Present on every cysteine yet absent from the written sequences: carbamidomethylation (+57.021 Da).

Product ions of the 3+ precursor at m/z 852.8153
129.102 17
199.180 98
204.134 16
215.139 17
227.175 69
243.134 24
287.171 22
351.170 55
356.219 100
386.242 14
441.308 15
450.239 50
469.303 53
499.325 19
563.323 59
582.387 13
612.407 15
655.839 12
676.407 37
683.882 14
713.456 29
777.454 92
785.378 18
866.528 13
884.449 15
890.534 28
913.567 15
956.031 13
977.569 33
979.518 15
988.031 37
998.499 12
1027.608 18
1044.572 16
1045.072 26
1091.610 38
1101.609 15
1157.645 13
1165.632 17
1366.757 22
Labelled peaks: 204.134: y2, 351.170: y3, 450.239: y4, 563.323: y5, 676.407: y6, 777.454: y7, 890.534: y8, 977.569: y9, 1091.610: y10, 988.031: y18++, 1044.572: y19++, 1165.632: y21++, 227.175: b2, 356.219: b3, 469.303: b4, 582.387: b5, 866.528: b8, 1366.757: b12, 683.882: b12++, 129.102: y1-H2O, 287.171: y3-CH4SO, 386.242: y4-CH4SO, 499.325: y5-CH4SO, 612.407: y6-CH4SO, 713.456: y7-CH4SO, 913.567: y9-CH4SO, 1027.608: y10-CH4SO, 956.031: y18-CH4SO++, 979.518: y18-NH3++, 199.180: a2, 441.308: a4, 215.139: internal-LT, 243.134: internal-LE, 1045.072: y19++ isotope
Candidate: LLELLGNLKQEDVNSLTILVM[Oxidation]GK - 0.99
PTMs: oxidation on M21 | Chemical formula: C113H198N28O36S | Calculated monoisotopic mass: 2555.4244 Da | Precursor mass error: -0.1 ppm | Backbone bonds with an ion: 15 of 22 | Source protein: Translocase of chloroplast 34 (TOC34, Q41009) | Position in protein: 25-47 | Organism: Pisum sativum | Precursor neutral mass: 2555.424 Da | Order taken from the database: G6-L8, K9-D12, G22-K23

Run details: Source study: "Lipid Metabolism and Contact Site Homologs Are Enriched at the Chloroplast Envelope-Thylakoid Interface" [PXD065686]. The sample comes from Lathyrus oleraceus. Sample conditions: material: chloroplast membrane fraction; extract: sucrose gradient membrane fraction, in-gel tryptic digest. The proteins were cleaved with trypsin. Instrument: Orbitrap Eclipse.